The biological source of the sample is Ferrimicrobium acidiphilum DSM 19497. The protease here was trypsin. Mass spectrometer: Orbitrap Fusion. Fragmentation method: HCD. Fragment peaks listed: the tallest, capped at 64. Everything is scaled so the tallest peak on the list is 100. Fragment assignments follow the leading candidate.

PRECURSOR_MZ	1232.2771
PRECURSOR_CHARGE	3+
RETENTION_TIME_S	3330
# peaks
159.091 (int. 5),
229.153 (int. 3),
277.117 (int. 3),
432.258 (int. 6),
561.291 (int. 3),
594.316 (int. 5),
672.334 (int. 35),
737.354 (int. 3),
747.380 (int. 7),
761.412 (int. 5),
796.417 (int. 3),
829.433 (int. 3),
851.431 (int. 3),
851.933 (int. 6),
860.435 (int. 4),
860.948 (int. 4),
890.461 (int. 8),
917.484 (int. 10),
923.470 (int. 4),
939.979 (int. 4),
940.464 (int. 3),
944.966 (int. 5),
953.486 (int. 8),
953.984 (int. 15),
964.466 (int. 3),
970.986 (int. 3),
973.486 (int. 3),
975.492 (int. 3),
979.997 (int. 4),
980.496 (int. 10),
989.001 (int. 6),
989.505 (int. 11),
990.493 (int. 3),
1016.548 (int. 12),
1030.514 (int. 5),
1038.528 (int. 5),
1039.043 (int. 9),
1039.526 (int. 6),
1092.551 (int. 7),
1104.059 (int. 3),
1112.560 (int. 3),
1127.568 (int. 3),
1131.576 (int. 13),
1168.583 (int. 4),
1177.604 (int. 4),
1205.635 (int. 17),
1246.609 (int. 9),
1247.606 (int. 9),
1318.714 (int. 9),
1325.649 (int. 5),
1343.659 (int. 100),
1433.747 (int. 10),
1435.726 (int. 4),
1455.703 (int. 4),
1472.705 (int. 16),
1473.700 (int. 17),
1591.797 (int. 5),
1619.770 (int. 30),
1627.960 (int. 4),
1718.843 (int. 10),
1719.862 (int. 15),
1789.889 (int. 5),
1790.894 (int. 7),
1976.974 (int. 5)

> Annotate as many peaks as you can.
432.26 y4
561.29 y5
747.38 y6
917.48 y8
1016.55 y9
1131.58 y10
1246.61 y11
1343.66 y12
672.33 y12++
1472.71 y13
1619.77 y14
1718.84 y15
1789.89 y16
761.41 b6
890.46 b7
1092.55 b9
1205.64 b10
1318.71 b11
1433.75 b12
1591.80 b14
796.42 b14++
1719.86 b15
860.44 b15++
953.49 b16++
1976.97 b17
989.00 b17++
1038.53 b18++
1325.65 y12-H2O
973.49 b8-H2O
594.32 b10-H2O++
851.43 b15-H2O++
851.93 b15-NH3++
944.97 b16-NH3++
980.00 b17-H2O++
980.50 b17-NH3++
277.12 int. FE
159.09 immonium W
953.98 b16++ M+1
989.51 b17++ M+1
1247.61 y11 M+1
1473.70 y13 M+1
1790.89 y16 M+1

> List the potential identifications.
RLFNMVETTILDGTQWAVFEPN(deam)DVGLWEGVTR, near certain

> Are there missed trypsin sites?
1 altogether: after R1.

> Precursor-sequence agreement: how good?
By calculation the m/z is 1232.2785, which means an error of -1.2 ppm.

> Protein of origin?
Phage tail sheath protein (FEAC_28460, A0A0D8FR14), residues 420 to 451.